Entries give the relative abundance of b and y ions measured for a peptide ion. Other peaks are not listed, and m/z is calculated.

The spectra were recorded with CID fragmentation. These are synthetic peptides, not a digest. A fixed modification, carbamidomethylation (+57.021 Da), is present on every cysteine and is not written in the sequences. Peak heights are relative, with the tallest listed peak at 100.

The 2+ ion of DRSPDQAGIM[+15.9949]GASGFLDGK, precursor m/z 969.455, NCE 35
432.245/3% (y4)
456.220/6% (b4)
571.247/35% (b5)
572.756/6% (b11²⁺)
636.335/6% (y6)
699.306/6% (b6)
723.367/13% (y7)
770.343/10% (b7)
827.364/3% (b8)
851.426/13% (y9)
867.891/6% (b17²⁺)
911.941/100% (y18²⁺)
940.448/19% (b9)
998.461/6% (y10)
1087.484/10% (b10)
1168.567/6% (y12)
1215.542/13% (b12)
1239.604/6% (y13)
1302.574/6% (b13)
1367.662/16% (y14)
1506.664/6% (b15)
1619.748/10% (b16)
1734.775/29% (b17)

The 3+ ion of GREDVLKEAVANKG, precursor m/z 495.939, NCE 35
195.111/2% (y4²⁺)
204.134/5% (y2)
214.130/2% (b2)
244.645/2% (y5²⁺)
279.138/3% (b5²⁺)
318.177/6% (y3)
335.680/2% (b6²⁺)
343.172/2% (b3)
389.214/20% (y4)
399.727/6% (b7²⁺)
408.732/20% (y8²⁺)
458.199/41% (b4)
464.248/62% (b8²⁺)
465.274/51% (y9²⁺)
488.283/9% (y5)
499.767/5% (b9²⁺)
514.809/24% (y10²⁺)
549.301/23% (b10²⁺)
557.268/26% (b5)
559.320/30% (y6)
572.322/2% (y11²⁺)
584.820/15% (b11²⁺)
636.843/23% (y12²⁺)
641.841/33% (b12²⁺)
670.352/100% (b6)
688.362/45% (y7)
705.889/2% (b13²⁺)
714.894/2% (y13²⁺)
798.447/20% (b7)
816.457/7% (y8)
927.489/1% (b8)

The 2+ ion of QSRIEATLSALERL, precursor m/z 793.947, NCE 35
288.203/9% (y2)
372.199/7% (b3)
417.246/4% (y3)
485.283/9% (b4)
487.287/4% (y9²⁺)
529.285/2% (b10²⁺)
530.330/7% (y4)
551.809/2% (y10²⁺)
585.828/4% (b11²⁺)
601.367/9% (y5)
608.351/4% (y11²⁺)
614.326/26% (b5)
650.349/4% (b12²⁺)
685.363/4% (b6)
686.401/11% (y12²⁺)
688.399/20% (y6)
728.399/100% (b13²⁺)
729.917/15% (y13²⁺)
786.410/48% (b7)
801.483/9% (y7)
899.495/9% (b8)
902.531/13% (y8)
973.568/37% (y9)
986.527/7% (b9)
1057.564/15% (b10)
1102.610/17% (y10)
1170.648/11% (b11)
1215.694/20% (y11)
1299.690/17% (b12)

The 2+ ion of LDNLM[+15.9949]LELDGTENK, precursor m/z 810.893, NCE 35
261.156/10% (y2)
343.161/13% (b3)
390.198/11% (y3)
456.245/11% (b4)
491.246/15% (y4)
548.267/61% (y5)
583.274/3% (y10²⁺)
603.281/40% (b5)
639.816/6% (y11²⁺)
663.294/90% (y6)
696.837/37% (y12²⁺)
716.365/34% (b6)
754.351/8% (y13²⁺)
776.378/85% (y7)
845.407/31% (b7)
905.421/97% (y8)
958.491/35% (b8)
1018.505/100% (y9)
1073.518/45% (b9)
1130.540/8% (b10)
1165.541/81% (y10)
1231.588/15% (b11)
1278.625/21% (y11)
1360.630/10% (b12)
1392.667/5% (y12)
1474.673/8% (b13)

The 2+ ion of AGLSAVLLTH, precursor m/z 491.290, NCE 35
156.077/4% (y1)
242.150/16% (b3)
257.124/27% (y2)
291.684/1% (y5²⁺)
327.203/2% (y6²⁺)
329.182/23% (b4)
370.208/76% (y3)
400.219/54% (b5)
427.261/34% (y8²⁺)
455.771/17% (y9²⁺)
483.293/68% (y4)
499.287/17% (b6)
582.361/100% (y5)
612.372/56% (b7)
653.398/60% (y6)
725.456/33% (b8)
740.430/88% (y7)
826.503/9% (b9)
853.514/6% (y8)
910.536/2% (y9)

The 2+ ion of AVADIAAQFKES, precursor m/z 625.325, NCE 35
235.092/9% (y2)
242.150/3% (b3)
357.177/6% (b4)
363.187/17% (y3)
447.240/1% (y8²⁺)
470.261/18% (b5)
508.282/15% (b10²⁺)
510.256/22% (y4)
540.272/8% (y10²⁺)
541.298/23% (b6)
572.803/100% (b11²⁺)
589.806/5% (y11²⁺)
612.335/10% (b7)
638.314/9% (y5)
709.352/24% (y6)
740.394/24% (b8)
780.389/26% (y7)
887.462/38% (b9)
893.473/5% (y8)
1008.500/9% (y9)
1015.557/52% (b10)
1079.537/13% (y10)
1144.600/8% (b11)

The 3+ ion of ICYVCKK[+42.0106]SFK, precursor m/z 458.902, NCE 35
274.122/17% (b2)
276.163/1% (y4²⁺)
340.211/2% (y5²⁺)
381.213/2% (y3)
420.226/6% (y6²⁺)
437.185/3% (b3)
469.760/9% (y7²⁺)
497.746/1% (b7²⁺)
536.254/1% (b4)
541.262/1% (b8²⁺)
551.319/100% (y4)
631.307/88% (y9²⁺)
679.414/2% (y5)
839.444/2% (y6)

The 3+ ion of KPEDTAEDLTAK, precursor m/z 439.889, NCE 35
147.113/6% (y1)
218.150/2% (y2)
226.155/3% (b2)
274.158/3% (y5²⁺)
286.140/9% (b5²⁺)
319.198/11% (y3)
321.658/73% (b6²⁺)
338.679/23% (y6²⁺)
355.198/5% (b3)
374.198/5% (y7²⁺)
386.180/100% (b7²⁺)
432.282/36% (y4)
443.693/5% (b8²⁺)
470.225/9% (b4)
482.235/2% (y9²⁺)
500.235/3% (b9²⁺)
547.309/42% (y5)
550.759/3% (b10²⁺)
571.272/58% (b5)
586.278/17% (b11²⁺)
595.283/5% (y11²⁺)
642.309/77% (b6)
676.351/45% (y6)
747.388/3% (y7)
771.352/11% (b7)
886.379/3% (b8)

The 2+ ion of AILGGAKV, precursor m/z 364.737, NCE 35
118.086/7% (y1)
185.128/48% (b2)
246.181/1% (y2)
272.676/21% (y6²⁺)
298.213/14% (b3)
306.197/10% (b7²⁺)
317.218/1% (y3)
355.234/9% (b4)
374.240/8% (y4)
431.261/43% (y5)
483.293/4% (b6)
544.345/100% (y6)
611.388/33% (b7)

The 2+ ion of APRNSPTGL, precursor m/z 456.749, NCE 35
132.102/4% (y1)
169.097/2% (b2)
189.123/29% (y2)
263.640/1% (b5²⁺)
290.171/8% (y3)
312.167/8% (b6²⁺)
325.198/10% (b3)
362.690/42% (b7²⁺)
372.704/2% (y7²⁺)
387.224/67% (y4)
391.201/100% (b8²⁺)
421.230/61% (y8²⁺)
439.241/88% (b4)
474.256/7% (y5)
526.273/66% (b5)
588.299/7% (y6)
623.326/4% (b6)
724.374/59% (b7)
744.400/5% (y7)
781.395/20% (b8)
841.453/3% (y8)